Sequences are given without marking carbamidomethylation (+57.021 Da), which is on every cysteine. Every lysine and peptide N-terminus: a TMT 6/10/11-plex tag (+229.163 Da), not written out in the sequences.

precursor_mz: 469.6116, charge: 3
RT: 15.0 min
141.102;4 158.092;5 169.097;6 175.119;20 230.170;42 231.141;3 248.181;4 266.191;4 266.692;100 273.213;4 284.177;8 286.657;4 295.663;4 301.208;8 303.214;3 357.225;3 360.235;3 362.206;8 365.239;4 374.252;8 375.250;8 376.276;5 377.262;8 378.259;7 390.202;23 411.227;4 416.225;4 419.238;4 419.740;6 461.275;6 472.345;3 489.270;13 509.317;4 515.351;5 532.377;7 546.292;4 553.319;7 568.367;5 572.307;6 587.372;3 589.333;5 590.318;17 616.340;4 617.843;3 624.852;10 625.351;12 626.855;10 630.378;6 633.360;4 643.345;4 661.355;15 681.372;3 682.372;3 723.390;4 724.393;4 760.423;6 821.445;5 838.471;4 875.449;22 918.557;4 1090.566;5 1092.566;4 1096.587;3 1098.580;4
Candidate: CVTAVDKR (0.99)
Modified residues: only the fixed ones | Formula: C54[13C]8H109N15[15N]2O17S | Mass error: +0.9 ppm | Protein match: Triple functional domain protein (Trio, F1M0Z1) | Residues: 1220-1227 | Precursor neutral mass: 1405.813 Da | Order taken from the database: none
Annotation:
141.102;4[?] 158.092;5[y1-NH3] 169.097;6[?] 175.119;20[y1] 230.170;42[whole tag] 231.141;3[?] 248.181;4[?] 266.191;4[?] 266.692;100[y2++] 273.213;4[?] 284.177;8[?] 286.657;4[?] 295.663;4[?] 301.208;8[?] 303.214;3[?] 357.225;3[?] 360.235;3[?] 362.206;8[a1] 365.239;4[?] 374.252;8[?] 375.250;8[?] 376.276;5[?] 377.262;8[?] 378.259;7[?] 390.202;23[b1] 411.227;4[?] 416.225;4[?] 419.238;4[?] 419.740;6[?] 461.275;6[a2] 472.345;3[?] 489.270;13[b2] 509.317;4[y7++] 515.351;5[y2-NH3] 532.377;7[y2] 546.292;4[?] 553.319;7[?] 568.367;5[?] 572.307;6[b3-H2O] 587.372;3[?] 589.333;5[?] 590.318;17[b3] 616.340;4[?] 617.843;3[?] 624.852;10[?] 625.351;12[?] 626.855;10[?] 630.378;6[y3-NH3] 633.360;4[a4] 643.345;4[b4-H2O] 661.355;15[b4] 681.372;3[?] 682.372;3[?] 723.390;4[?] 724.393;4[?] 760.423;6[b5] 821.445;5[?] 838.471;4[?] 875.449;22[b6] 918.557;4[y6] 1090.566;5[?] 1092.566;4[?] 1096.587;3[?] 1098.580;4[?]

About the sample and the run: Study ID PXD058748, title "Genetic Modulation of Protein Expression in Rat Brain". Sample from Rattus norvegicus. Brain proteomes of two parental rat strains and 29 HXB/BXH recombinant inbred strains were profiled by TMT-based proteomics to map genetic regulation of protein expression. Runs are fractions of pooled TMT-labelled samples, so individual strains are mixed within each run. Recorded for this sample: material: whole brain. enzyme=trypsin. Mass spectrometer: Orbitrap Fusion. Fragmentation method: HCD.